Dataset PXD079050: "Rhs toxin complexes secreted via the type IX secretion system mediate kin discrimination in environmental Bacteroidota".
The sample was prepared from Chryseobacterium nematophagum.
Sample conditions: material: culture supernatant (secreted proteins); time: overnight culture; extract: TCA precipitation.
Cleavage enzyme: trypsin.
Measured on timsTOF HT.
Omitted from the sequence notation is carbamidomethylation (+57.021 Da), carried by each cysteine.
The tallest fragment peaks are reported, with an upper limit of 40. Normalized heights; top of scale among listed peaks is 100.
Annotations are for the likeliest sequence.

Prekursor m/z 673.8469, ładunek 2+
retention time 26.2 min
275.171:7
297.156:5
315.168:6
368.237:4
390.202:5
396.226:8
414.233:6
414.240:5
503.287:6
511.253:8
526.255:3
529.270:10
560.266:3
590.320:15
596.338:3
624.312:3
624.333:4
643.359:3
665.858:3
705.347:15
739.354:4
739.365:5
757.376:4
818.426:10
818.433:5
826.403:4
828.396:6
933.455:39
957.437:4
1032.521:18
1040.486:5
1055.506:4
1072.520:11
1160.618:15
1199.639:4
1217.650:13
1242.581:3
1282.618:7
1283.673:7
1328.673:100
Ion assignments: y2 +QK 275.171; y3 +D 390.202; y4 +I 503.287; y5 +S 590.320; y6 +D 705.347; y7 +I 818.426; y8 +D 933.455; y9 +V 1032.521; y10 +K 1160.618; y11 +G 1217.650; b3 +EGK 315.168; b4 +V 414.233; b5 +D 529.270; b7 +ID 757.376; b10 +SID 1072.520; y11-H2O 1199.639; b3-H2O 297.156; b4-H2O 396.226; b5-H2O 511.253; b6-H2O 624.333; b7-H2O 739.365; b8-H2O 826.403; b10-NH3 1055.506
Top hit: EGKVDIDSIDQK (0.99)
Formula: C56H95N15O23 | Calculated mass: 1345.6725 Da | Matched intensity: 56% | Neutral mass: 1345.679 Da